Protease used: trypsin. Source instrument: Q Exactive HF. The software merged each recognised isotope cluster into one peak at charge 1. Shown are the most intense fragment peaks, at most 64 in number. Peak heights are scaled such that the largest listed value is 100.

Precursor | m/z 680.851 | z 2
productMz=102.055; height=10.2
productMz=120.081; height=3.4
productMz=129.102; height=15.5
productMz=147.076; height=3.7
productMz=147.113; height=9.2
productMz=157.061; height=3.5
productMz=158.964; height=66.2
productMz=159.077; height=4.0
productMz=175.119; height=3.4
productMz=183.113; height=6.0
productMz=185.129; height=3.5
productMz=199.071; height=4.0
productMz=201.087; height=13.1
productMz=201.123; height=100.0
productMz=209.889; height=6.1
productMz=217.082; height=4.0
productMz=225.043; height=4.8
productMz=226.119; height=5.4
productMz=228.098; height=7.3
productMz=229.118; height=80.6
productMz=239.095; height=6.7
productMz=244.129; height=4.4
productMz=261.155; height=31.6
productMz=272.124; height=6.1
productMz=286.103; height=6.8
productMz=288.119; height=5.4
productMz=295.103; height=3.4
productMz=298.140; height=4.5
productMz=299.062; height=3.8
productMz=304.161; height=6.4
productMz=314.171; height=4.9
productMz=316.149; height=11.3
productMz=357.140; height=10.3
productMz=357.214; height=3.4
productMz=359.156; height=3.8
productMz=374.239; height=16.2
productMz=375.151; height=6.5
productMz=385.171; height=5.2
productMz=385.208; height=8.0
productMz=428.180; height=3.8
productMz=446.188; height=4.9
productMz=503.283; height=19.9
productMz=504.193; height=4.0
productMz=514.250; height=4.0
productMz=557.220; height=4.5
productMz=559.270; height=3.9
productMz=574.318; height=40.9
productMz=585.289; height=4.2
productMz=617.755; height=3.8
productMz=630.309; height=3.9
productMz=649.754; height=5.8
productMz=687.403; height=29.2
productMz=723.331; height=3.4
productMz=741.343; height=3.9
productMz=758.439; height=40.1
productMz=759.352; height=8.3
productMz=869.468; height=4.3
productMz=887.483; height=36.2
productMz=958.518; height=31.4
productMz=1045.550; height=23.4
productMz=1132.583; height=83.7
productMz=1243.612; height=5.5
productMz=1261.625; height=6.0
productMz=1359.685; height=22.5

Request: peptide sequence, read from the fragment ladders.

The 2+ precursor ion, m/z 680.851, has neutral mass 1359.687 Da.

y ions read from the C-terminal end; the starting point is water plus a proton (19.018):
y1 147.113: +128.095 = K
y2 261.155: +114.042 = N
y3 374.239: +113.084 = L/I
y4 503.283: +129.044 = E
y5 574.318: +71.035 = A
y6 687.403: +113.085 = L/I
y7 758.439: +71.036 = A
y8 887.483: +129.044 = E
y9 958.518: +71.035 = A
y10 1045.550: +87.032 = S
y11 1132.583: +87.033 = S
y12 1261.625: +129.042 = E
Gap between the last y ion and the whole peptide (MH+): 99.07 = V

b fragments, read from the N-terminus, starting with one proton (1.007):
b2 229.118: +228.111 = a gap consistent with D + L/I, or E + V, or M + P
b3 316.149: +87.031 = S

The peptide VESSAEALAEINK is the match, with a theoretical mass of 1359.688 Da. The ladders do not distinguish L from I.

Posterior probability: 0.99
What each peak is:
immonium E 102.06
y_1-H2O 129.10
y_1 147.11
int(SA) 159.08
int(AL) 185.13
int(ES-H2O) 199.07
int(AE) 201.09
a_2 201.12
int(ES) 217.08
b_2 229.12
y_2-NH3 244.13
y_2 261.16
int(AEA) 272.12
int(SAE) 288.12
b_3-H2O 298.14
int(EAL) 314.17
b_3 316.15
y_3-NH3 357.21
int(SAEA) 359.16
y_3 374.24
int(ESSA) 375.15
b_4-H2O 385.17
int(AEAL) 385.21
y_4 503.28
y_5 574.32
y_6 687.40
y_7 758.44
y_8-H2O 869.47
y_8 887.48
y_9 958.52
y_10 1045.55
y_11 1132.58
y_12-H2O 1243.61
y_12 1261.63